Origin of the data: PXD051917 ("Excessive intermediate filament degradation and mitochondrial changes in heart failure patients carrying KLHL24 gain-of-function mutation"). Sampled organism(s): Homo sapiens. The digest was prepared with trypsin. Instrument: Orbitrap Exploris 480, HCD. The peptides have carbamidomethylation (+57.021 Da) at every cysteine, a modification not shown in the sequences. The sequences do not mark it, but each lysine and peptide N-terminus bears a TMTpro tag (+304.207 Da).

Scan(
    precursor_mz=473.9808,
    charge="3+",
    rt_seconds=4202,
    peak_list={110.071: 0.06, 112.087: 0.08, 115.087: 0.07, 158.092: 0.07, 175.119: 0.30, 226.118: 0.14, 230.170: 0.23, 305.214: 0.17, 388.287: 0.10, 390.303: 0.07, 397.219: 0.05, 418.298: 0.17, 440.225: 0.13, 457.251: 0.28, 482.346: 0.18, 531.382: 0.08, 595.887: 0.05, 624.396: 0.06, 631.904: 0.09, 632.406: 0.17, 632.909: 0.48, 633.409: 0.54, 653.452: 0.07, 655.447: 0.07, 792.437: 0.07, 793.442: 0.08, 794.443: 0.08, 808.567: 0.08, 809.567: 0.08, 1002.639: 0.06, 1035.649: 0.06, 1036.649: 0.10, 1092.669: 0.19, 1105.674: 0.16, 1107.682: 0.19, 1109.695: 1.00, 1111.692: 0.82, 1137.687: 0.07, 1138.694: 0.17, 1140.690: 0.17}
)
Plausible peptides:
* ILKPQGR, toss-up
* LIKPQGR, long shot
I/L variants: identical fragment masses.
Neutral mass: 1418.921 Da
Fragment ions under the best match: 112.087 = Imm-R-NH3; 158.092 = y1-NH3; 175.119 = y1; 305.214 = intact tag; 390.303 = a1; 418.298 = b1; 440.225 = y4-NH3; 457.251 = y4; 482.346 = b3^2; 531.382 = b2; 1002.639 = y6